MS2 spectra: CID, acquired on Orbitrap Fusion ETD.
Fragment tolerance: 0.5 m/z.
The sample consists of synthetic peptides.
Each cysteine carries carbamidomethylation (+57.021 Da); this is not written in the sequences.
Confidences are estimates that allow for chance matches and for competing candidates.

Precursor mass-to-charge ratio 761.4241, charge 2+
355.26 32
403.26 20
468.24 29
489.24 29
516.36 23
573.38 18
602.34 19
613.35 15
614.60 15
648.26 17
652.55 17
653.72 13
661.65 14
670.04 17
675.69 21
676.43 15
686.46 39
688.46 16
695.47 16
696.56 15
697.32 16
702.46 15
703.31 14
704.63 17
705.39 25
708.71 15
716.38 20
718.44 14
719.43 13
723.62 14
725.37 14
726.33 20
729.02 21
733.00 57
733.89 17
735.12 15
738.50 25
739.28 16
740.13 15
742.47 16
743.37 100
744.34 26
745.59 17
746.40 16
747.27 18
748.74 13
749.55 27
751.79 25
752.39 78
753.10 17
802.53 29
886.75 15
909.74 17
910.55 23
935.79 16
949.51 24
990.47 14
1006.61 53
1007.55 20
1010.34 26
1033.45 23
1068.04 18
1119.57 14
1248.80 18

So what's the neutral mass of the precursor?
The value is 1520.834 Da, the product of (m/z − 1.00728) and 2.

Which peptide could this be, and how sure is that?
1. LCELGFSILTQLK	99%

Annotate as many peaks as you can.
403.26  b3
489.24  y4
516.36  b4
573.38  b5
602.34  y5
752.39  p-H2O++
802.53  y7
949.51  y8
1006.61  y9
1007.55  y9 isotope
1033.45  b9
1119.57  y10
1248.80  y11